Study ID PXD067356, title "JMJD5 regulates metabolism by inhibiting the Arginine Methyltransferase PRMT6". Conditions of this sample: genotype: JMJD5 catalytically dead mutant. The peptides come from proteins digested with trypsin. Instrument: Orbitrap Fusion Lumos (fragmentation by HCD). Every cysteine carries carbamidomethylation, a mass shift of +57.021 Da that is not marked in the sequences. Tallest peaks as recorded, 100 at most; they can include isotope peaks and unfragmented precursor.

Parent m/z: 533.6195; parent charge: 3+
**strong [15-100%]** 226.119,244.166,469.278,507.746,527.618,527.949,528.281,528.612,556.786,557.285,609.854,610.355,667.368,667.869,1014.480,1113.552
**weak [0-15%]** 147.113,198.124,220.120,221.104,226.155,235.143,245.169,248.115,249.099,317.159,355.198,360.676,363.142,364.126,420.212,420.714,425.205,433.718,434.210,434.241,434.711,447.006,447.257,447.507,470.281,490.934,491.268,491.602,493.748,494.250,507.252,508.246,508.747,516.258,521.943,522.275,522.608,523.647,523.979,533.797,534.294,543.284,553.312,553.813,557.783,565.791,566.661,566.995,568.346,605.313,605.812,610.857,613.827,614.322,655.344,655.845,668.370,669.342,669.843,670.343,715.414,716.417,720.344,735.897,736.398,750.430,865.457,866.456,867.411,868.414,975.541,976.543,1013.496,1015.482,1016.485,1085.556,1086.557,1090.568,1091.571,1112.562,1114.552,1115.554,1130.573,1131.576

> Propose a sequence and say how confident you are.
QHDIRSFFVPQPK - 0.99

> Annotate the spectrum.
147.11 y1, 198.12 int. PQ-CO, 226.12 int. PQ, 226.16 y2-H2O, 235.14 y4++, 244.17 y2, 245.17 y2 isotope, 248.12 b2-H2O, 249.10 b2-NH3, 317.16 b5-NH3++, 355.20 y3-NH3, 360.68 b6-NH3++, 363.14 b3-H2O, 364.13 b3-NH3, 433.72 b7-H2O++, 434.21 b7-NH3++, 434.71 b7-NH3++ isotope, 469.28 y4, 470.28 y4 isotope, 490.93 y12+++, 491.27 int. FFVP, 507.25 b8-H2O++, 507.75 b8-NH3++, 508.25 b8-NH3++ isotope, 508.75 b8-NH3++ 2nd isotope, 516.26 b8++, 522.28 int. HDIR, 527.62 p-H2O+++, 527.95 p-NH3+++, 528.28 p-NH3+++ isotope, 528.61 p-NH3+++ 2nd isotope, 553.31 y9++, 553.81 y9++ isotope, 556.79 b9-H2O++, 557.29 b9-H2O++ isotope, 557.78 b9-H2O++ 2nd isotope, 565.79 b9++, 568.35 y5, 605.31 b10-H2O++, 605.81 b10-H2O++ isotope, 609.85 y10++, 610.36 y10++ isotope, 610.86 y10++ 2nd isotope, 614.32 b10++, 667.37 y11++, 667.87 y11++ isotope, 668.37 y11++ 2nd isotope, 669.34 b11-H2O++, 669.84 b11-H2O++ isotope, 670.34 b11-H2O++ 2nd isotope, 715.41 y6, 716.42 y6 isotope, 720.34 b6-NH3, 735.90 y12++, 736.40 y12++ isotope, 867.41 b7-NH3, 868.41 b7-NH3 isotope, 1013.50 b8-H2O, 1014.48 b8-NH3, 1015.48 b8-NH3 isotope, 1016.49 b8-NH3 2nd isotope, 1112.56 b9-H2O, 1113.55 b9-NH3, 1114.55 b9-NH3 isotope, 1115.55 b9-NH3 2nd isotope, 1130.57 b9, 1131.58 b9 isotope